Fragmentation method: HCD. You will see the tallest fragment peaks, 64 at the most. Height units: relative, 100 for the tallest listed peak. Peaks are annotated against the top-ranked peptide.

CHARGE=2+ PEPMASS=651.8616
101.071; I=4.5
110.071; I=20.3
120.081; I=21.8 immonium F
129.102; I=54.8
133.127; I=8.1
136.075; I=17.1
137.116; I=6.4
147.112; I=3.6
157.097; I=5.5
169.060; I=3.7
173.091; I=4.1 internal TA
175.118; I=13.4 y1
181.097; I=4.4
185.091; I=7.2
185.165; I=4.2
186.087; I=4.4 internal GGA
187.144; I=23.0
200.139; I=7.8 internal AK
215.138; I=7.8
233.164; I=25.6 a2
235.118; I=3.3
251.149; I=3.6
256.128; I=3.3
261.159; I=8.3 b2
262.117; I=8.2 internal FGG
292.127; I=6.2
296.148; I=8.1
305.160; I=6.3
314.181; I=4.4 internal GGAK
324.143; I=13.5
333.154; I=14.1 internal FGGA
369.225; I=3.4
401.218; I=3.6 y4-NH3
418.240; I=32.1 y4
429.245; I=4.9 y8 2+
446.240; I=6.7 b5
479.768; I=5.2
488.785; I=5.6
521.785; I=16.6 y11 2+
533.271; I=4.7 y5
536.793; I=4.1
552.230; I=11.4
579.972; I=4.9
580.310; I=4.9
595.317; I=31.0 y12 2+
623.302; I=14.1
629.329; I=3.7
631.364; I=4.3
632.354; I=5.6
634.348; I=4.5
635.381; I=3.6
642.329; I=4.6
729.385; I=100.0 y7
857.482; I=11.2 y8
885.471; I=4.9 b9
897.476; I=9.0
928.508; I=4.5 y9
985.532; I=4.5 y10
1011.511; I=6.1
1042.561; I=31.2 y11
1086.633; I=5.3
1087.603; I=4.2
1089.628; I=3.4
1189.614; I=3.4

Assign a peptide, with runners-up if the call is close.
IFGGAKPVDTAAR
Est. probability: 99%

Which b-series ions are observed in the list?
b2, b5 and b9.